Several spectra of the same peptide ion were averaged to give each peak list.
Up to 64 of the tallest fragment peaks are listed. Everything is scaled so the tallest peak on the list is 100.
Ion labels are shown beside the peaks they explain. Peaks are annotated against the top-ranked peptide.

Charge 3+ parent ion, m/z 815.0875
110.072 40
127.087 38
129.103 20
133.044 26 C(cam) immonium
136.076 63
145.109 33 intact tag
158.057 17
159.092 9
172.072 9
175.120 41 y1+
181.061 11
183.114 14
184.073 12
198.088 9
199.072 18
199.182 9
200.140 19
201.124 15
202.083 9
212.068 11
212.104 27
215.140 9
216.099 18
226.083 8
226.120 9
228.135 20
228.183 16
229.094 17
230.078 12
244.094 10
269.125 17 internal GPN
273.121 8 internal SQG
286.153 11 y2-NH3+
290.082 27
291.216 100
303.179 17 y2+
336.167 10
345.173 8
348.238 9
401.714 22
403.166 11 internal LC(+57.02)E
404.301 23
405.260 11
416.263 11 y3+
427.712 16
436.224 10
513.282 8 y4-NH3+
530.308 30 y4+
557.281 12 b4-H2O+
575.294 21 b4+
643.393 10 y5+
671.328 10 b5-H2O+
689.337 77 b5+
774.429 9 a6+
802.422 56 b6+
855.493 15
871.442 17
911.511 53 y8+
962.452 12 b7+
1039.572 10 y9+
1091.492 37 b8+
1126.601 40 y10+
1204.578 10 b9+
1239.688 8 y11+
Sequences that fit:
1. (+144.10)-TNNTNLC(+57.02)ELISQGPNINIQR | 99%
Modified residues: an iTRAQ 4-plex tag on the N-terminus and carbamidomethylation on C7
Theoretical neutral mass: 2442.2407 Da
Intensity explained: 44%
Bonds covered: 14 of 19
Order not shown by the fragments: T1-T4, G13-N15

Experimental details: Organism(s): Plasmodium falciparum. Ion dissociation was performed by HCD.